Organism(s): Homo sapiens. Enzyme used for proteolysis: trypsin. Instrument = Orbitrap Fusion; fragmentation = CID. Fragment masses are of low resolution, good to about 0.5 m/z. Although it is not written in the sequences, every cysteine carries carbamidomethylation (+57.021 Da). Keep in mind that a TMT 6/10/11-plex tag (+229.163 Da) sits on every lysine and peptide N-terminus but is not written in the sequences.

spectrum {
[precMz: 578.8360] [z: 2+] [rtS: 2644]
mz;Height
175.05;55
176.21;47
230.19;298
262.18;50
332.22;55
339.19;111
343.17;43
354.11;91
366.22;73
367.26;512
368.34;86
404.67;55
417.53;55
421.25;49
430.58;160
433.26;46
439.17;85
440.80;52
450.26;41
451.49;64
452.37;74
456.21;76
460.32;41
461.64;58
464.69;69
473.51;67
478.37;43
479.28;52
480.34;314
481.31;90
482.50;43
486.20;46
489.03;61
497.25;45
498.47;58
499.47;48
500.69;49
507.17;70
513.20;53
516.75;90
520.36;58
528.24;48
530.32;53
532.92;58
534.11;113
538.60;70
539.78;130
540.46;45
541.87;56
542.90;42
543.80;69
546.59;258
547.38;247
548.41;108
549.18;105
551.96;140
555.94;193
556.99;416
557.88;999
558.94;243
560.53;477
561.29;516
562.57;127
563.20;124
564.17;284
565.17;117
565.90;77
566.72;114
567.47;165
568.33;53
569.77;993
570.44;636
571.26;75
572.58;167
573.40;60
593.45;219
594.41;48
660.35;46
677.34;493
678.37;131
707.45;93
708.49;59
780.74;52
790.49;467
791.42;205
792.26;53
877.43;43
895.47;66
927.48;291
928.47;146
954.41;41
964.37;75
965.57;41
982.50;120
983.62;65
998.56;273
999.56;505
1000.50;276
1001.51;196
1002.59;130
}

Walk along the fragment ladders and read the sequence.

For the precursor at m/z 578.8360 in charge state 2+, the neutral mass is 1155.657 Da.

y ions read from the C-terminal end; the starting point is water plus a proton (19.018):
y2 262.18: +243.16 = possibly D + Q, or E + N, or G + W, or R + S
y4 450.26: +188.08 = possibly G + M, or S + T
y5 564.17: +113.91 = N
y6 677.34: +113.17 = L/I
y7 790.49: +113.15 = L/I
How far from the last y ion to MH+? 366.17 = H with the terminal +229.16

The b ions, taken from the N-terminus, build up from a proton (1.007):
b1 367.26: +366.25 = H with the terminal +229.16
b2 480.34: +113.08 = L/I
b3 593.45: +113.11 = L/I
b4 707.45: +114.00 = N
b6 895.47: +188.02 = possibly G + M, or S + T
b7 982.50: +87.03 = S
MH+ - H2O - last b ion: 156.15 = R

Sequence with mass gaps: HLLN[gap 188.02]SR. Read L as L or I.

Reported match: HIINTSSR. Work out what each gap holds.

TS weighs 188.080, for the gap of 188.02.
Peptide mass: 1155.656 Da (calculated).

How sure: confident
Ion assignments: 262.18 y2 | 332.22 y3-NH3 | 339.19 a1 or y6²⁺ | 367.26 b1 | 368.34 b1 iso1 | 433.26 y4-NH3 | 450.26 y4 | 452.37 a2 | 480.34 b2 | 481.31 b2 iso1 | 564.17 y5 | 565.17 y5 iso1 | 569.77 precursor-H2O²⁺ | 593.45 b3 | 594.41 b3 iso1 | 660.35 y6-NH3 | 677.34 y6 | 678.37 y6 iso1 | 707.45 b4 | 790.49 y7 | 791.42 y7 iso1 | 895.47 b6 | 982.50 b7 | 983.62 b7 iso1